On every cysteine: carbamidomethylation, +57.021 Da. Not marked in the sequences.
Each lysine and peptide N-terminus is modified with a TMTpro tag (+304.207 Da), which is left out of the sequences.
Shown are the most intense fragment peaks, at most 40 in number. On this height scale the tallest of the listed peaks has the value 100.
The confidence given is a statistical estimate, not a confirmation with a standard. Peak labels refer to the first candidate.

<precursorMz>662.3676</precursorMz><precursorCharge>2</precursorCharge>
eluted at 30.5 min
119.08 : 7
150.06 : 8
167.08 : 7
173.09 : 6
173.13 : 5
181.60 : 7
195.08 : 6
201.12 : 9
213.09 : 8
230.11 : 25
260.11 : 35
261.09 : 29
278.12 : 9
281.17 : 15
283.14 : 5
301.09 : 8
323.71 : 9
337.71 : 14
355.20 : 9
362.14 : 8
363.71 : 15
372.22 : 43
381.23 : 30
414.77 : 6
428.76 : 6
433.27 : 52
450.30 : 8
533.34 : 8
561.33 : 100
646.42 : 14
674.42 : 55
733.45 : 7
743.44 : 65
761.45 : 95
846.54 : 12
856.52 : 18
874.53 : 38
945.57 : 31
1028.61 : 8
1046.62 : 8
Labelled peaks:
150.06: y1 +M
278.12: y2 +Q
433.27: b1 +Q
561.33: b2 +Q
674.42: b3 +I
761.45: b4 +S
874.53: b5 +L
945.57: b6 +A
1046.62: b7 +T
260.11: y2-H2O
261.09: y2-NH3
362.14: y3-NH3
743.44: b4-H2O
856.52: b5-H2O
1028.61: b7-H2O
533.34: a2
646.42: a3
733.45: a4
846.54: a5
173.09: int AT
173.13: int IS-CO
201.12: int IS
230.11: int TQ
Best hit: QQISLATQM
Estimated confidence: 99%
Modifications: only the fixed ones
Precursor mass error: +1.3 ppm
Bond coverage: 8 of 8
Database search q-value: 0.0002
Protein match: T-complex protein 1 subunit epsilon (Cct5, P80316)
Residues: 515-523
Observed mass: 1322.721 Da
Order taken from the database: none

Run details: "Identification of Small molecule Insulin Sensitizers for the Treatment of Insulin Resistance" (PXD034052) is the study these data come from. Sample organism: Mus musculus. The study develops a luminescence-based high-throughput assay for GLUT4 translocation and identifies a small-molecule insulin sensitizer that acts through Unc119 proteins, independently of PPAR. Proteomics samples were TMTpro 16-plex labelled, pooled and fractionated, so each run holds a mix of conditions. Proteins were digested with trypsin. The peptide ions were fragmented by HCD; the mass spectrometer was Orbitrap Eclipse.